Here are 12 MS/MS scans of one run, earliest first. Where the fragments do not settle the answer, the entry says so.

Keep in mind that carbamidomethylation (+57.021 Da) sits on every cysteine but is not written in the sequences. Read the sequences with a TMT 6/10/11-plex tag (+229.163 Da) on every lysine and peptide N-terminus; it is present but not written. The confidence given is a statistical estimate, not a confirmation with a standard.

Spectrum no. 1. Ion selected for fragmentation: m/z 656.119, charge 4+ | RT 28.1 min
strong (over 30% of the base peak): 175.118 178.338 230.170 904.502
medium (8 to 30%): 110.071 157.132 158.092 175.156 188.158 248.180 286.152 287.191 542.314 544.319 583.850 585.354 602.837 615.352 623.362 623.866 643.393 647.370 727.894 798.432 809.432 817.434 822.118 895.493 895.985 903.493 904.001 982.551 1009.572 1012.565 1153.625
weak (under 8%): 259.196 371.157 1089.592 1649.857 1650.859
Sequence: GPTGDPGKNGDKGHAGLAGAR as its M+1 isotope, probability 0.90
Bond coverage: 8 of 20
Order not fixed by the main ion series: P2-G4, P6-D11, G13-H14, G16-A20
Peak labels: 110.071: imm H, 158.092: y1-NH3, 175.118: y1, 230.170: whole tag, 259.196: a1, 286.152: y3-NH3, 287.191: b1, 371.157: internal PTGD, 542.314: b4, 544.319: y6, 583.850: y10²⁺, 615.352: y7, 727.894: b11²⁺, 798.432: internal PGKNGD, 809.432: y9, 982.551: y16²⁺

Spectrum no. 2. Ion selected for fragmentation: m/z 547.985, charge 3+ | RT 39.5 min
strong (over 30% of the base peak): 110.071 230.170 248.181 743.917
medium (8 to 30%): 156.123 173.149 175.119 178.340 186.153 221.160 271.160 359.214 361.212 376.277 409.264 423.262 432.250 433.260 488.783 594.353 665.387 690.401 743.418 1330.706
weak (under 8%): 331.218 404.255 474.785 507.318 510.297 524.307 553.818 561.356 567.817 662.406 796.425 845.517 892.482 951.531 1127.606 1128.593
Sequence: EKEMASMK as its M+1 isotope, probability 0.99
Bond coverage: 6 of 7
Order not fixed by the main ion series: K2-E3
Peak labels: 230.170: whole tag, 331.218: a1, 359.214: b1, 376.277: y1, 423.262: b3²⁺, 488.783: b4²⁺, 507.318: y2, 567.817: b6²⁺, 594.353: y3, 665.387: y4, 796.425: y5, 845.517: b3

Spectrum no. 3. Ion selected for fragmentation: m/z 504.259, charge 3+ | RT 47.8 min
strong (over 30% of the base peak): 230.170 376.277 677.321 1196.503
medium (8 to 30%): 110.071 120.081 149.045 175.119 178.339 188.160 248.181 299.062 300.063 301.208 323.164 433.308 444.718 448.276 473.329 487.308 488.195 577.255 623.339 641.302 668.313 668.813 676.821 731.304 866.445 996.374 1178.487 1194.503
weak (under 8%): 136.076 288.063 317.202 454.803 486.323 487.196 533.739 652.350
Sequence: SSFTVDCSK plus a sodium ion in place of a proton (+21.982 Da), site not determined, probability 0.40
Peak labels: 120.081: imm F, 230.170: whole tag, 317.202: b1, 376.277: y1, 623.339: y3, 652.350: b4

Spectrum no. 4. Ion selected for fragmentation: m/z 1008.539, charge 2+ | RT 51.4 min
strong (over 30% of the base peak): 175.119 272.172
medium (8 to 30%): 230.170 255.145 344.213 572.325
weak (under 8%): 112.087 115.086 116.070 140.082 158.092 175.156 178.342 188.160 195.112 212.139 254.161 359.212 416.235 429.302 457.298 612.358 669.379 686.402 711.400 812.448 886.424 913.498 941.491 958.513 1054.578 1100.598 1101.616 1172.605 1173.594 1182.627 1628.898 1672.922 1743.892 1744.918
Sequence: NIDRTELQTITNDPR as its M+1 isotope, probability 0.99
Bond coverage: 7 of 14
Order not fixed by the main ion series: R4-E6, L7-N12
Peak labels: 112.087: imm R-NH3, 158.092: y1-NH3, 175.119: y1, 230.170: whole tag, 254.161: y2-H2O, 255.145: y2-NH3, 272.172: y2, 344.213: b1, 429.302: a2, 457.298: b2, 572.325: b3, 711.400: b4-NH3, 812.448: b5-NH3, 941.491: b6-NH3, 958.513: b6, 1054.578: b7-NH3, 1182.627: b8-NH3, 1628.898: b12, 1743.892: b13

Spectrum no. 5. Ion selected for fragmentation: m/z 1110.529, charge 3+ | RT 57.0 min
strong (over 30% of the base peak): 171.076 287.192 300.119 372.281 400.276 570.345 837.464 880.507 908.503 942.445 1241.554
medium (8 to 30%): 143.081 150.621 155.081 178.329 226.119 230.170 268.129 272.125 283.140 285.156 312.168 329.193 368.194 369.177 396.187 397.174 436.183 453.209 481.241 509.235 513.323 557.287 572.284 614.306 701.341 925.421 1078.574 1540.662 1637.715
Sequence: GLP[+15.9949]GPP[+15.9949]GAP[+15.9949]GPQGFQGPP[+15.9949]GEP[+15.9949]GEP[+15.9949]GASGPMGPR, probability 0.35
Peak labels: 143.081: internal P[+15.9949]G-CO, 155.081: internal GP, 171.076: internal P[+15.9949]G, 226.119: internal PQ, 230.170: whole tag, 268.129: internal P[+15.9949]GP, 283.140: internal GPQ, 287.192: b1, 300.119: internal P[+15.9949]GE, 312.168: y3-NH3, 329.193: y3, 372.281: a2, 396.187: internal P[+15.9949]GPQ, 397.174: internal PP[+15.9949]GE, 400.276: b2, 453.209: internal P[+15.9949]GPQG, 509.235: internal P[+15.9949]GPP[+15.9949]GA, 513.323: b3, 557.287: y5, 570.345: b4, 614.306: y6, 701.341: y7, 837.464: b7, 880.507: a8, 908.503: b8, 925.421: y10-NH3, 942.445: y10, 1078.574: b10, 1241.554: y13, 1540.662: y16, 1637.715: y17

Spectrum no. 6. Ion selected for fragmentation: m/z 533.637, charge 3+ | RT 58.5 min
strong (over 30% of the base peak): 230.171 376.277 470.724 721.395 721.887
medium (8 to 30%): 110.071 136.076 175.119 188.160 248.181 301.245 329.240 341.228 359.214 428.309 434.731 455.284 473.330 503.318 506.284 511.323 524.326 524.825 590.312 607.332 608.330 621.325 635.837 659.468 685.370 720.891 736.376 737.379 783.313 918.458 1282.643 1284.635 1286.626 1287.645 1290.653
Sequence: VVQCSDLGLK and a sodium ion in place of a proton (+21.982 Da), position not fixed by the fragments, probability 0.40
Peak labels: 230.171: whole tag, 301.245: a1, 329.240: b1, 376.277: y1, 428.309: b2, 635.837: y9²⁺, 659.468: y4

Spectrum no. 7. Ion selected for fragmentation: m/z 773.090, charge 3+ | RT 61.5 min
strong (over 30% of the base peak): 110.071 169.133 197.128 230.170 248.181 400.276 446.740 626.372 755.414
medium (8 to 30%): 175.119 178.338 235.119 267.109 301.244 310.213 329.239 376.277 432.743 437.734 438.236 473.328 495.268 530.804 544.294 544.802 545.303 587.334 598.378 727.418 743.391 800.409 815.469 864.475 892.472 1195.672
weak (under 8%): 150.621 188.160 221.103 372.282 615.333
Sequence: GSP[+15.9949]GAQGPPGAP[+15.9949]GPLGIAGITGAR, probability 0.30
Peak labels: 175.119: y1, 230.170: whole tag, 544.294: b4, 587.334: a5, 615.333: b5, 743.391: b6, 800.409: b7, 815.469: y9, 1195.672: y13

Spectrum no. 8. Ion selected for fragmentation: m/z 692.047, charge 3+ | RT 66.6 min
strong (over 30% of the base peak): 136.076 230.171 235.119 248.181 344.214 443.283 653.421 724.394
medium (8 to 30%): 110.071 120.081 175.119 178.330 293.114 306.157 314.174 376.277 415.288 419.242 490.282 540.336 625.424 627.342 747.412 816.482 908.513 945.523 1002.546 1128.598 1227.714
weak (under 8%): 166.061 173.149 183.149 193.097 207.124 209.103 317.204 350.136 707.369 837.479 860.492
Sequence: unknown

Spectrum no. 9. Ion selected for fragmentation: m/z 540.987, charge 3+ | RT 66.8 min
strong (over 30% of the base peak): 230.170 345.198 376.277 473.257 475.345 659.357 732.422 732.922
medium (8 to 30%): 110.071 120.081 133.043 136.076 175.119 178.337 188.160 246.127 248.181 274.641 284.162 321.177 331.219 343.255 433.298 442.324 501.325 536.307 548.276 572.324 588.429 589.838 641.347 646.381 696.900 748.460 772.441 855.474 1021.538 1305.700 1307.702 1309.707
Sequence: N[+0.9840]QVSLTCLVK, probability 0.99
Bond coverage: 9 of 9
Order not fixed by the main ion series: none
Peak labels: 133.043: imm C(cam), 230.170: whole tag, 345.198: b1, 376.277: y1, 473.257: b2, 475.345: y2, 572.324: b3, 588.429: y3, 641.347: b4-H2O, 659.357: b4, 748.460: y4, 772.441: b5, 855.474: b6-H2O

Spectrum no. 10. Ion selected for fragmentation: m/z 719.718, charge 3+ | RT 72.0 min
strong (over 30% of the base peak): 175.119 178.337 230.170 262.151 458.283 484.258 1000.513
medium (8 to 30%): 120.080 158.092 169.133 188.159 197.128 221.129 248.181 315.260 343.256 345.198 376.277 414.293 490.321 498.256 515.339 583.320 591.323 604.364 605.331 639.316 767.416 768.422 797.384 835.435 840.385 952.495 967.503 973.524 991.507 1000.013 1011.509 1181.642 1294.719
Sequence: LATQSNEITIPVTFESR with a sodium ion in place of a proton (+21.982 Da) (unlocalised), probability 0.40
Peak labels: 120.080: imm F, 158.092: y1-NH3, 175.119: y1, 230.170: whole tag, 262.151: y2, 315.260: a1, 343.256: b1, 414.293: b2, 515.339: b3, 639.316: y5, 835.435: y7

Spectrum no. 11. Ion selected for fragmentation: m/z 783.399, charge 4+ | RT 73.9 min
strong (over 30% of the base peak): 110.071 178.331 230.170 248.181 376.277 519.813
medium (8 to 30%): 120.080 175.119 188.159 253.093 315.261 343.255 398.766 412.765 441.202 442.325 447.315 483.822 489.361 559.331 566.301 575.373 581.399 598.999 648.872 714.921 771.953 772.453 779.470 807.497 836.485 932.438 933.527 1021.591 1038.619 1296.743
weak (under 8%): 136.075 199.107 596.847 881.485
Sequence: LVRPEVDVMCTAFHDNEETFLK with a sodium ion in place of a proton (+21.982 Da) (unlocalised), probability 0.40
Peak labels: 110.071: imm H, 120.080: imm F, 230.170: whole tag, 253.093: internal HD, 315.261: a1, 343.255: b1, 376.277: y1, 412.765: b5²⁺, 441.202: internal PEVD, 442.325: b2, 489.361: y2, 519.813: b7²⁺, 566.301: y7²⁺, 581.399: b3-NH3, 807.497: b5-NH3, 1021.591: b7-NH3, 1038.619: b7

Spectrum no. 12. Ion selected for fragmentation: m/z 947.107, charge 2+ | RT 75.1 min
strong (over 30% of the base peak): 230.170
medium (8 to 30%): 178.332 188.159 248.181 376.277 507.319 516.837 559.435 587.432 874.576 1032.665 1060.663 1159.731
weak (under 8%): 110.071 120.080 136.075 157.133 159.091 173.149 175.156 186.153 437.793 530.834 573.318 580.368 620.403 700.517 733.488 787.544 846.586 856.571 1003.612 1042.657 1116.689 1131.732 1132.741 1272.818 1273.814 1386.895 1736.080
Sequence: KLSSWVLLMK as its M+1 isotope, probability 0.99
Bond coverage: 9 of 9
Order not fixed by the main ion series: none
Peak labels: 159.091: imm W, 230.170: whole tag, 376.277: y1, 507.319: y2, 530.834: b5²⁺, 559.435: a1, 580.368: b6²⁺, 587.432: b1, 620.403: y3, 700.517: b2, 733.488: y4, 787.544: b3, 846.586: a4, 856.571: b4-H2O, 874.576: b4, 1032.665: a5, 1042.657: b5-H2O, 1060.663: b5, 1131.732: a6, 1132.741: a6 iso1, 1159.731: b6, 1272.818: b7, 1273.814: b7 iso1

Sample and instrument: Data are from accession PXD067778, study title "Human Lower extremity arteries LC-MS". In terms of species, the sample is from Homo sapiens. Lower extremity artery tissue from amputations; proteins digested and TMT6-labelled, pooled, analysed by LC-MS/MS on a TripleTOF 5600 with a 95 min gradient, two repeat injections. Sample details: material: lower extremity artery. The protease used was trypsin. Note that the data were acquired on TripleTOF 5600 with HCD fragmentation.